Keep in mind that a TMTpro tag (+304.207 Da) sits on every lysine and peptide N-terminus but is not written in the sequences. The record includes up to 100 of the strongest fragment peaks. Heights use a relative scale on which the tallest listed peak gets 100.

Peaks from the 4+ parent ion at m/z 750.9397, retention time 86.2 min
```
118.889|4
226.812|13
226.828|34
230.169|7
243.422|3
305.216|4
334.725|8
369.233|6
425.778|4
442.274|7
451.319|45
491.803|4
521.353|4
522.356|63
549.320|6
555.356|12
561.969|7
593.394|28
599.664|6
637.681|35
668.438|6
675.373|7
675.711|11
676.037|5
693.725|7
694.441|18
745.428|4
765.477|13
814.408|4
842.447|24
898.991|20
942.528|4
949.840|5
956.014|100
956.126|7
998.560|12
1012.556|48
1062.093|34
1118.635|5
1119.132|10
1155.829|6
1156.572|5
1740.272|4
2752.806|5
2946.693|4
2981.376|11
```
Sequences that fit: {"HIISINDLSRDDLNLVLATAAK": "99%"}
Modifications: only the fixed ones; Calculated mass: 2999.7265 Da; Precursor error: +1.1 ppm; Share of listed intensity explained: 78%; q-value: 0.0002; Measured neutral mass: 2999.730 Da; Order not fixed by the main ion series: S4-N6, L8-D12
Fragment annotation: tag ion = 305.216; b3^2 = 334.725; b4-18^2 = 369.233; b5-18^2 = 425.778; b1 = 442.274; y1 = 451.319; b6^2 = 491.803; y2 = 522.356; b7^2 = 549.320; b2 = 555.356; b12^3 = 561.969; y3 = 593.394; b13^3 = 599.664; b14^3 = 637.681; b3 = 668.438; b15^3 = 675.373; b15^3 13C = 675.711; y4 = 694.441; y5 = 765.477; b12^2 = 842.447; b13^2 = 898.991; b14^2 = 956.014; b15^2 = 1012.556; b16^2 = 1062.093; b17^2 = 1118.635; b17^2 13C = 1119.132

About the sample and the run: Protein digestion was performed with trypsin. Measurements were performed with Orbitrap Fusion Lumos as the instrument.